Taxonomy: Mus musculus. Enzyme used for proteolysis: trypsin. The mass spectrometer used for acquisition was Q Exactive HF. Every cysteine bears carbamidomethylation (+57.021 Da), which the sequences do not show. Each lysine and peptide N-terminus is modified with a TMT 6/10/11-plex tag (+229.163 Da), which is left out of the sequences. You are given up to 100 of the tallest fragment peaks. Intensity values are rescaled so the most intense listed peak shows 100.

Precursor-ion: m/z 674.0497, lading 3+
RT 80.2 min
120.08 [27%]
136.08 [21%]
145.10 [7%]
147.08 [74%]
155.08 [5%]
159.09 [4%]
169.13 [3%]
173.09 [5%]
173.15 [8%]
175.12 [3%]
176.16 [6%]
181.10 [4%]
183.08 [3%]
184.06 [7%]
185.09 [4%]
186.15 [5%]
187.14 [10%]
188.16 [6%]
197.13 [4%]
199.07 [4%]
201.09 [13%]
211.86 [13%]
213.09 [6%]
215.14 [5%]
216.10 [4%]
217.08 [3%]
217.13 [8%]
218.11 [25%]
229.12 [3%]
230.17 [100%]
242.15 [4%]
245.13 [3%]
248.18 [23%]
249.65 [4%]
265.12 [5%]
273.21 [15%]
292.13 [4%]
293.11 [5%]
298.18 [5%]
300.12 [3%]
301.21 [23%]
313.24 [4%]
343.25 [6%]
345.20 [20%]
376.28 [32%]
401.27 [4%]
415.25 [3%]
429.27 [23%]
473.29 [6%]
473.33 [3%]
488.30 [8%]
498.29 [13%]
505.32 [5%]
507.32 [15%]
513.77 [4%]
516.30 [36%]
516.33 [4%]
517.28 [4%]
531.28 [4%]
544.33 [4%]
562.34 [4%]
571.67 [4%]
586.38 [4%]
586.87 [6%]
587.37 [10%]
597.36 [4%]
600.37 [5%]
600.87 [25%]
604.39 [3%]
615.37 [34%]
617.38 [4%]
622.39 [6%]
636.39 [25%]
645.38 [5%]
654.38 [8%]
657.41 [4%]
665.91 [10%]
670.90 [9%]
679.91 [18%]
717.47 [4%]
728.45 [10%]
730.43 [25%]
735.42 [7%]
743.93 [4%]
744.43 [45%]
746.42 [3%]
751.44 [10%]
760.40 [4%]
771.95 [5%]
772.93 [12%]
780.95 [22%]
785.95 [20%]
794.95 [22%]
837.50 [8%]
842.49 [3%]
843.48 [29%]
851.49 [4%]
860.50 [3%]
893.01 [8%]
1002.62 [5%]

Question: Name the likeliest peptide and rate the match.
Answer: AQSVIDKASETLTAQ 99%

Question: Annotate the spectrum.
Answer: internal TA-28 (145.10), y1 (147.08), internal TA-18 (155.08), internal TA (173.09), internal TL-28 (187.14), internal TL-18 (197.13), internal SE-18 (199.07), y2-17 (201.09), internal TL (215.14), internal QS (216.10), internal SE (217.08), y2 (218.11), internal ID (229.12), tag ion (230.17), a1 (273.21), b1 (301.21), a2 (401.27), b2 (429.27), internal DK (473.29), a3 (488.30), b3-18 (498.29), b3 (516.30), internal KAS (516.33), internal DKA (544.33), internal IDK (586.38), a4 (587.37), b4-18 (597.36), b7(2+) (600.87), b4 (615.37), b8(2+) (636.39), internal KASE (645.38), internal IDKA (657.41), b9-18(2+) (670.90), b9(2+) (679.91), b5 (728.45), b10-18(2+) (735.42), b10(2+) (744.43), b11-18(2+) (785.95), b11(2+) (794.95), b12-18(2+) (842.49), b6 (843.48), b12(2+) (851.49), b13-18(2+) (893.01)

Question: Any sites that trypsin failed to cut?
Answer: 1, after K7.